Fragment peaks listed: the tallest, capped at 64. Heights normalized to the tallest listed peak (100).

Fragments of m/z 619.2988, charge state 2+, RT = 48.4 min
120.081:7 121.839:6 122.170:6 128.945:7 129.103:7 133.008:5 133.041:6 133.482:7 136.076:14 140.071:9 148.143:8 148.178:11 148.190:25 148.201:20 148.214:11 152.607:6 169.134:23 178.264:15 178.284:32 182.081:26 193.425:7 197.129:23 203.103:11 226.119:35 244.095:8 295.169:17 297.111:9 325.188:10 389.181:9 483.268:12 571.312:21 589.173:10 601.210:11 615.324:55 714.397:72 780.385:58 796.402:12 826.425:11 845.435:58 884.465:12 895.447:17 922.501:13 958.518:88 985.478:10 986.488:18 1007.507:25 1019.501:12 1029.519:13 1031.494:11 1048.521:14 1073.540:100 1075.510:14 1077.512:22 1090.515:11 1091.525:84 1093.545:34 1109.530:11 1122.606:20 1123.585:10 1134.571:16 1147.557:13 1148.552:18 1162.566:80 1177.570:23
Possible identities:
1) ETPNRVMLDY, probability 0.99
PTMs: none | Calculated mass: 1236.5809 Da | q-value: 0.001
What each peak is: 136.076 -> immonium Y; 182.081 -> y1; 203.103 -> a2; 297.111 -> y2; 615.324 -> c5; 714.397 -> c6; 780.385 -> z6; 796.402 -> y6; 845.435 -> c7; 958.518 -> c8; 1007.507 -> y8; 1073.540 -> c9; 1090.515 -> y9-H2O; 1091.525 -> y9-NH3; 1093.545 -> z9+H

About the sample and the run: The biological source of the sample is Homo sapiens. Digestion enzyme: none used. Fragmentation: EThcD; instrument: Orbitrap Fusion Lumos.